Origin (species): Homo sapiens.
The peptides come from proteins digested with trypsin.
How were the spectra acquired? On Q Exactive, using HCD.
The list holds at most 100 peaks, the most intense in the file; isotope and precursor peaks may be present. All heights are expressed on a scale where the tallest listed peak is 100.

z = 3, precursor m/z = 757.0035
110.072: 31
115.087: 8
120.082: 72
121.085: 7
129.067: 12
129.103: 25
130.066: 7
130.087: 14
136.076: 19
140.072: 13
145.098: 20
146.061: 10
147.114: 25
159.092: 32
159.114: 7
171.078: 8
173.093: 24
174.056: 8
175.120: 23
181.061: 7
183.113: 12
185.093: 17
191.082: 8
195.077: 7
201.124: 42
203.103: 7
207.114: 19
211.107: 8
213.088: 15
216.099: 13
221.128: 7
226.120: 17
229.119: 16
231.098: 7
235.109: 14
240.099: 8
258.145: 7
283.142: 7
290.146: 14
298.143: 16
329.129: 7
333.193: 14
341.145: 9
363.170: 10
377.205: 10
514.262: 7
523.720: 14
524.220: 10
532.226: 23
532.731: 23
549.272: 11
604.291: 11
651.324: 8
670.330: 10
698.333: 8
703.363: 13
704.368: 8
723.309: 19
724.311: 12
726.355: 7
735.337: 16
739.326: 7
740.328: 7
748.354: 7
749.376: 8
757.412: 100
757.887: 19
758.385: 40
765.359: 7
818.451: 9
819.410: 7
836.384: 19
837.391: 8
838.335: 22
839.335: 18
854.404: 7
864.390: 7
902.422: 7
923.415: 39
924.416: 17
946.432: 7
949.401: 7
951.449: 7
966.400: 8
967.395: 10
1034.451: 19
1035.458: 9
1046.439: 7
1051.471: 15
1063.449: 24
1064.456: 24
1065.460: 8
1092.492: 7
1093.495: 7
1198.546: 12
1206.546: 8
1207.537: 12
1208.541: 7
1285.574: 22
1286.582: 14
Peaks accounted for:
110.072 immonium H
120.082 immonium F
121.085 immonium F 13C
145.098 a2
159.092 immonium W
173.093 b2
175.120 y1
290.146 y2
341.145 int PQD
523.720 y8-NH3²⁺
524.220 y8-NH3²⁺ 13C
532.226 y8²⁺
532.731 y8²⁺ 13C
604.291 b5
703.363 b6
704.368 b6 13C
723.309 y5
724.311 y5 13C
838.335 y6
839.335 y6 13C
946.432 b8-H2O
966.400 y7
1046.439 y8-NH3
1063.449 y8
1064.456 y8 13C
1065.460 y8 13C2
1092.492 b9
1093.495 b9 13C
1206.546 b10
1285.574 b11-H2O
1286.582 b11-H2O 13C
Leading candidate: TAFFHVC[Carbamidomethyl]TQNPQDSQW[Dioxidation]DR
Estimated confidence: 0.85
Precursor mass error: +10.2 ppm; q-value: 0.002; From protein: Cyclic GMP-AMP synthase (CGAS, Q8N884); Organism: Homo sapiens; Precursor neutral mass: 2267.989 Da; Residues the ladder does not order: T1-A2, F3-H5, C7-Q9, S14-W16